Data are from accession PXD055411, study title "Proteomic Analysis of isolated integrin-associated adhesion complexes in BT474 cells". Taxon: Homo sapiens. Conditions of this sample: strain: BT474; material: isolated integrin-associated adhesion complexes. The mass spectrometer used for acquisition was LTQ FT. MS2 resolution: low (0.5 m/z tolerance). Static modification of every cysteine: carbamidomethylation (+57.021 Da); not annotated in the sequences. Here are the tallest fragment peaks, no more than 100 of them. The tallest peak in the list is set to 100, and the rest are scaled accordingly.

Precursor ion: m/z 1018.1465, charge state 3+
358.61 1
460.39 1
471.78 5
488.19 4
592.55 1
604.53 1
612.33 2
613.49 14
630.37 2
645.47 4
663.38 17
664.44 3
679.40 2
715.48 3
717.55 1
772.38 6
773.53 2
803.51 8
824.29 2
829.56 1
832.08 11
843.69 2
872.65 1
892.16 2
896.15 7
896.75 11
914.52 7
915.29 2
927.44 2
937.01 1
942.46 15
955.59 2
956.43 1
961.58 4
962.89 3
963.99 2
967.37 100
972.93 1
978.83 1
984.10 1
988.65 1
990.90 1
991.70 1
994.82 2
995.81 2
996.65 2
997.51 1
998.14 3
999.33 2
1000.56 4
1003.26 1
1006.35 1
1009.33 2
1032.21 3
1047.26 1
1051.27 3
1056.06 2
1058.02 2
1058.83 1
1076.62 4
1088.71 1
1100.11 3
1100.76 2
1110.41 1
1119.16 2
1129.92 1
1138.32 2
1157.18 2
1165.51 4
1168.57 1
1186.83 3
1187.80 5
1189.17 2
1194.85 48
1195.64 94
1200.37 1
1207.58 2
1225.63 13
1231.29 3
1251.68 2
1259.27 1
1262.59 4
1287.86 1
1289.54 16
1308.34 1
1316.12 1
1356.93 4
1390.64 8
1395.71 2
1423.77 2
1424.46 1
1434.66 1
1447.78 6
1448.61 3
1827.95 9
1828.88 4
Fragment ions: none made
Sequences that fit: unidentified